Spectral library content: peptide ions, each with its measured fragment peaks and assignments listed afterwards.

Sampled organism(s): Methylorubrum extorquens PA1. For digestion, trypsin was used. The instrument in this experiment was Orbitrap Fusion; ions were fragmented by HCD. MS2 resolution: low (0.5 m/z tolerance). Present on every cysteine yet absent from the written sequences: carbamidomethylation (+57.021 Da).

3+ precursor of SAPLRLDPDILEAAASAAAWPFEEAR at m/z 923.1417
159.1: 10,
243.1: 10,
246.2: 12 = y2,
283.1: 9,
314.2: 19,
326.1: 10,
375.1: 10,
412.2: 9,
460.9: 10,
467.8: 14 = y7^2+,
517.5: 11,
525.7: 13,
539.9: 19 = b10^2+,
568.5: 9,
582.7: 19,
587.5: 9,
595.5: 17,
596.5: 33 = b11^2+,
617.7: 27,
639.5: 12,
647.1: 12,
652.0: 20,
653.1: 13,
661.0: 64 = b12^2+,
661.7: 12,
687.8: 26,
688.8: 12,
696.5: 63 = b13^2+,
697.4: 37,
710.2: 13,
722.9: 12,
723.5: 12,
732.1: 67 = b14^2+,
732.9: 18,
748.4: 100 = y6,
749.4: 50 = y6 iso1,
753.6: 25 = b7,
758.8: 11,
766.7: 12,
767.8: 24 = b15^2+,
802.3: 24,
803.0: 14,
807.6: 9,
811.3: 24 = b16^2+,
824.7: 9,
837.6: 17,
882.2: 12 = b18^2+,
892.4: 13,
917.7: 17 = b19^2+,
920.4: 16,
934.5: 89 = y7,
935.4: 46 = y7 iso1,
936.5: 9,
965.6: 13 = b9,
1005.5: 47 = y8,
1006.5: 33 = y8 iso1,
1076.6: 34 = y9,
1077.6: 22 = y9 iso1,
1078.6: 32 = b10,
1079.7: 21 = b10 iso1,
1147.7: 13 = y10,
1191.8: 9 = b11,
1234.6: 21 = y11,
1235.6: 10 = y11 iso1
Probability: 0.99

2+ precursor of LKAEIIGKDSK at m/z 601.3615
129.2: 91 = y1-18,
147.1: 7 = y1,
159.0: 10,
213.0: 6,
214.1: 7,
228.2: 9,
234.2: 48 = y2,
235.1: 6,
242.3: 29 = b2,
284.0: 29,
285.1: 29,
301.0: 6,
302.2: 16,
306.2: 6,
313.2: 7 = b3,
329.1: 7,
349.1: 11 = y3,
357.1: 9,
412.1: 8,
427.4: 8 = b8^2+,
438.2: 7,
441.0: 12,
442.1: 15,
449.9: 21,
450.7: 67,
451.7: 8,
453.1: 8,
456.7: 10,
475.0: 7,
480.7: 10,
497.7: 9,
507.9: 17,
520.4: 7,
521.7: 8,
527.2: 8,
534.2: 27 = y5,
541.3: 6,
545.0: 18 = y10^2+,
549.4: 11,
555.5: 12 = b5,
556.7: 7,
558.0: 8,
571.5: 10,
572.4: 17,
573.3: 8,
583.6: 6,
592.4: 27 = prec-18^2+,
593.0: 15,
629.6: 6 = y6-18,
647.4: 28 = y6,
725.5: 6 = b7,
760.5: 10 = y7,
771.7: 7,
814.7: 7,
871.6: 8 = y8-18,
889.6: 23 = y8,
899.5: 21,
900.6: 31,
901.6: 7,
942.6: 6 = y9-18,
960.6: 100 = y9,
961.7: 16 = y9 iso1,
968.7: 14 = b9,
969.8: 14
Probability: 0.99